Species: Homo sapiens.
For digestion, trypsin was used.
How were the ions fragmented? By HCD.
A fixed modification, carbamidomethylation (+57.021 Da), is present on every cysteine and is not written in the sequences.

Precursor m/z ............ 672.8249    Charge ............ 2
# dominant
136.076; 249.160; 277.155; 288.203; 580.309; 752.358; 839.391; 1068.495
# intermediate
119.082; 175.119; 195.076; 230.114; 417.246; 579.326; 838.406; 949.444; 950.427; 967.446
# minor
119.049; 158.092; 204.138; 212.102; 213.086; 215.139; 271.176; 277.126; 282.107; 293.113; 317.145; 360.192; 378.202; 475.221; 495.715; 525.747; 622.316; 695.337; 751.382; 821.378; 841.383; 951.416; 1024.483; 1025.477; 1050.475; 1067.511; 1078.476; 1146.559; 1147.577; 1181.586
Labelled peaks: 175.119: y1 | 288.203: y2 | 417.246: y3 | 580.309: y4 | 695.337: y5 | 752.358: y6 | 839.391: y7 | 967.446: y8 | 1068.495: y9 | 1181.586: y10 | 277.155: b2 | 378.202: b3 | 158.092: y1-NH3 | 271.176: y2-NH3 | 821.378: y7-H2O | 949.444: y8-H2O | 950.427: y8-NH3 | 475.221: y8-H2O++ | 525.747: y9-H2O++ | 360.192: b3-H2O | 249.160: a2 | 212.102: int. TQ-H2O | 215.139: int. IT | 230.114: int. TQ | 293.113: int. YQ[+0.9840] | 317.145: int. TQS | 136.076: imm. Y
First choice: YITQSGDYQ[+0.9840]LR (prob. 99%)
Elemental formula: C59H89N15O21
Calculated monoisotopic mass: 1343.6357 Da
Matched intensity: 86%
Bonds covered: 10 of 10
Protein match: AP-1 complex subunit mu-2 (AP1M2, Q9Y6Q5)
Precursor neutral mass: 1343.635 Da